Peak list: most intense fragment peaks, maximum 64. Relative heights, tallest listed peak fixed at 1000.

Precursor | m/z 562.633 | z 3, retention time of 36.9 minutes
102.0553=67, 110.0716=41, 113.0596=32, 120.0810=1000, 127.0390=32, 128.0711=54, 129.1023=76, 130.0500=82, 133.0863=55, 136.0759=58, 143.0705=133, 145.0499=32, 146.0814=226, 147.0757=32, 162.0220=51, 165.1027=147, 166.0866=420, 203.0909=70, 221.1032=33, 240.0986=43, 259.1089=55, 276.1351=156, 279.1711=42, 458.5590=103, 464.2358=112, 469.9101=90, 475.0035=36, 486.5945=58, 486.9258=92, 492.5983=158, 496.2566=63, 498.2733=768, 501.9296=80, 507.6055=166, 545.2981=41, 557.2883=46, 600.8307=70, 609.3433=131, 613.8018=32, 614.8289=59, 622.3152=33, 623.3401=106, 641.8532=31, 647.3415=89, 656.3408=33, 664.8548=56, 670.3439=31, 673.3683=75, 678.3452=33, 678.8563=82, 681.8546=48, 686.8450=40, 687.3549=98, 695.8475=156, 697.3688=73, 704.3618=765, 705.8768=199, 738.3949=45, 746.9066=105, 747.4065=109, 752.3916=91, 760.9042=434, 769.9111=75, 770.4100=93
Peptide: FQQFRKSKENNIF
Posterior probability: 99%
Lower-ranked matches: none found
Mods: none | Formula: C77H116N22O21 | Explained intensity: 47% | Backbone bonds with an ion: 6 of 12 | Precursor neutral mass: 1684.877 Da
Fragment assignments:
m/z 102.0553: imm(E)
m/z 120.0810: imm(F)
m/z 166.0866: y1
m/z 259.1089: b2-NH3
m/z 276.1351: b2
m/z 279.1711: y2
m/z 641.8532: y10++
m/z 647.3415: b10++
m/z 695.8475: b11-NH3++
m/z 697.3688: y11-NH3++
m/z 704.3618: b11++
m/z 705.8768: y11++
m/z 752.3916: b12-NH3++
m/z 760.9042: b12++
m/z 769.9111: y12++
m/z 770.4100: y12++ iso1

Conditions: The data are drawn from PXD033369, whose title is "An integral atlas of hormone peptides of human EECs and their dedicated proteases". Taxon: Homo sapiens. Sample conditions: genotype: CPE knockout. Peptides analyzed as is, no protease digest. Spectra from Orbitrap Exploris 480.